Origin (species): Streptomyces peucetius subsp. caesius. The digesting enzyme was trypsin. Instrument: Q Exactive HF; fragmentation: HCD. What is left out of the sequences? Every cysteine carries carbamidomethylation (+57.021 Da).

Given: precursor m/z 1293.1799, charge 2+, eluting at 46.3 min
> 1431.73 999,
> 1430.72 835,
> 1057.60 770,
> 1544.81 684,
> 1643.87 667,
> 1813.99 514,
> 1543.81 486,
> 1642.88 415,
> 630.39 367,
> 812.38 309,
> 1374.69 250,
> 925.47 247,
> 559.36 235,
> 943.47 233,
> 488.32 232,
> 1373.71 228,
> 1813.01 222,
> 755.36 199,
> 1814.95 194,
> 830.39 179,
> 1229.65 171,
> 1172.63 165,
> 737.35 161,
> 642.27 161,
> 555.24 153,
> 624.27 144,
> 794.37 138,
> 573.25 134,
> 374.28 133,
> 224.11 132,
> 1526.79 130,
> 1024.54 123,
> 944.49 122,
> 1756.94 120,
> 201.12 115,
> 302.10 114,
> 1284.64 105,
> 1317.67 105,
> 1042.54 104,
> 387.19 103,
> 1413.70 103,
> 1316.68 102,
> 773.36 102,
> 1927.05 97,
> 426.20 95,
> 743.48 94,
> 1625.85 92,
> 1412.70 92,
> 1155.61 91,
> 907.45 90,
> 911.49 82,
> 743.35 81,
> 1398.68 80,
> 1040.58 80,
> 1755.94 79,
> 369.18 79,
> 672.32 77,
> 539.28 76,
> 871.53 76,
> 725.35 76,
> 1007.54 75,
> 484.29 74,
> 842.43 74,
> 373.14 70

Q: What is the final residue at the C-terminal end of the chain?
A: Lysine (K).

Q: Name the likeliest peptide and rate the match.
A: {"TVADEGSLGIVIGGSGN[Deamidated]GEQIAANKVK": "firm, 98%"}

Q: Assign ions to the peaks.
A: {"y_3 +KVK": 374.28, "y_4 +N": 488.32, "y_5 +A": 559.36, "y_6 +A": 630.39, "y_7 +I": 743.48, "y_8 +Q": 871.53, "y_10 +GE": 1057.60, "y_11 +N[Deamidated]": 1172.63, "y_12 +G": 1229.65, "y_13 +S": 1316.68, "y_14 +G": 1373.71, "y_15 +G": 1430.72, "y_16 +I": 1543.81, "y_17 +V": 1642.88, "y_18 +I": 1755.94, "y_19 +G": 1813.01, "b_2 +TV": 201.12, "b_4 +AD": 387.19, "b_6 +EG": 573.25, "b_8 +SL": 773.36, "b_9 +G": 830.39, "b_10 +I": 943.47, "b_11 +V": 1042.54, "b_12 +I": 1155.61, "y_10-NH3": 1040.58, "y_15-H2O": 1412.70, "y_16-NH3": 1526.79, "y_17-NH3": 1625.85, "b_4-H2O": 369.18, "b_6-H2O": 555.24, "b_7-H2O": 642.27, "b_8-H2O": 755.36, "b_9-H2O": 812.38, "b_10-H2O": 925.47, "b_11-H2O": 1024.54, "int DEG": 302.10, "int ADEG": 373.14, "y_13 13C": 1317.67, "y_15-H2O 13C": 1413.70, "y_15 13C": 1431.73, "y_16 13C": 1544.81, "y_17 13C": 1643.87, "y_18 13C": 1756.94}

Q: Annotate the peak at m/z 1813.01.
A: The peak at m/z 1813.01 is assigned to y_19, which represents the last 19 residues (GIVIGGSGNGEQIAANKVK), charge 1+.

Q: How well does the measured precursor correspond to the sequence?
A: Against the calculated m/z of 1293.1745, the error is +4.2 ppm.

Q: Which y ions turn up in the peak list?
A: y3, y4, y5, y6, y7, y8, y10, y11, y12, y13, y14, y15, y16, y17, y18 and y19.

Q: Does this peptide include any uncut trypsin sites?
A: The enzyme failed to cut after K25, giving a count of 1.